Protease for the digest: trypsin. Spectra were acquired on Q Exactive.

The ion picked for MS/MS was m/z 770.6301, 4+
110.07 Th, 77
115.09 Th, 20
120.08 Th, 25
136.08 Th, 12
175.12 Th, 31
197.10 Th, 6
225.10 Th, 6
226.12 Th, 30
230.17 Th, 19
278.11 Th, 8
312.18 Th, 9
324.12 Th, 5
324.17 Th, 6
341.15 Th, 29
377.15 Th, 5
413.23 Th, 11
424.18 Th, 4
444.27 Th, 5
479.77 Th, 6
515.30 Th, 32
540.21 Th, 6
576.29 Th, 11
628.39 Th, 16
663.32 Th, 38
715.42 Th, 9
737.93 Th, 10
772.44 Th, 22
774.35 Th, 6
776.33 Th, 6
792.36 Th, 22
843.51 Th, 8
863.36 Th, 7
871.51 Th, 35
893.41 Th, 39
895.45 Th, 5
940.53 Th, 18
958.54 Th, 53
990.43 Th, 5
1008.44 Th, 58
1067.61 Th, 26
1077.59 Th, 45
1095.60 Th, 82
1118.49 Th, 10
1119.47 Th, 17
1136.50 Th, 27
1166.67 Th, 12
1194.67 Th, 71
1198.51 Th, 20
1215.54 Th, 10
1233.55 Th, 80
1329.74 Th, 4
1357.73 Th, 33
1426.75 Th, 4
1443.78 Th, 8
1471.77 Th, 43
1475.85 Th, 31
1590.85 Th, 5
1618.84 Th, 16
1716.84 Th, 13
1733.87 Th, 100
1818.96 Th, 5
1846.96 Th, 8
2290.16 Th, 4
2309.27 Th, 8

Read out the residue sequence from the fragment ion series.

The precursor at m/z 770.6301 with charge 4+ has a neutral mass of 3078.491 Da.

In the y series, reading runs from the C-terminus and begins at water plus a proton (19.018):
y1 175.12: +156.10 = R
y2 312.18: +137.06 = H
y3 413.23: +101.05 = T
y4 576.29: +163.06 = Y
y5 663.32: +87.03 = S
y6 792.36: +129.04 = E
y7 893.41: +101.05 = T
y8 1008.44: +115.03 = D
y9 1136.50: +128.06 = Q
y10 1233.55: +97.05 = P
Gap between the last y ion and the whole peptide (MH+): 1845.95 = an open gap

Reading the b ions from the N-terminus, with a proton (1.007) as the start:
b? 515.30: +514.29 = a gap that fits E + R, or V + W, after taking off the terminal +229.16 (order open)
b? 628.39: +113.09 = L/I
b? 715.42: +87.03 = S
b? 772.44: +57.02 = G
b? 871.51: +99.07 = V
b? 958.54: +87.03 = S
b? 1095.60: +137.06 = H
b? 1194.67: +99.07 = V
b? 1357.73: +163.06 = Y
b? 1471.77: +114.04 = N
b? 1618.84: +147.07 = F
b? 1733.87: +115.03 = D
b? 1846.96: +113.09 = L/I

Partial sequence: (514.29 Da)LSGVSHVYNFDLPQDTESYTHR. L is written for L/I.

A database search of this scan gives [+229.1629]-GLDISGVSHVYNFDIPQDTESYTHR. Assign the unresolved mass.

514.29 Da is [+229.1629]-GLD, whose residues add up to 514.295.
Calculated mass 3078.489 Da; observed 3078.491 Da.

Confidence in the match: high, 99%
Peak labels: 110.07 [Imm-H], 120.08 [Imm-F], 136.08 [Imm-Y], 175.12 [y1], 197.10 [int(SH-CO)], 225.10 [int(SH)], 226.12 [int(PQ)], 230.17 [tag ion], 278.11 [int(YN)], 312.18 [y2], 324.17 [int(VSH)], 341.15 [int(PQD)], 377.15 [int(NFD)], 413.23 [y3], 515.30 [b3], 540.21 [int(YNFD)], 576.29 [y4], 628.39 [b4], 663.32 [y5], 715.42 [b5], 772.44 [b6], 774.35 [y6-H2O], 792.36 [y6], 843.51 [a7], 871.51 [b7], 893.41 [y7], 940.53 [b8-H2O], 958.54 [b8], 990.43 [y8-H2O], 1008.44 [y8], 1067.61 [a9], 1077.59 [b9-H2O], 1095.60 [b9], 1118.49 [y9-H2O], 1119.47 [y9-NH3], 1136.50 [y9], 1166.67 [a10], 1194.67 [b10], 1215.54 [y10-H2O], 1233.55 [y10], 1329.74 [a11], 1357.73 [b11], 1443.78 [a12], 1471.77 [b12], 1590.85 [a13], 1618.84 [b13], 1716.84 [b14-NH3], 1733.87 [b14], 1818.96 [a15], 1846.96 [b15]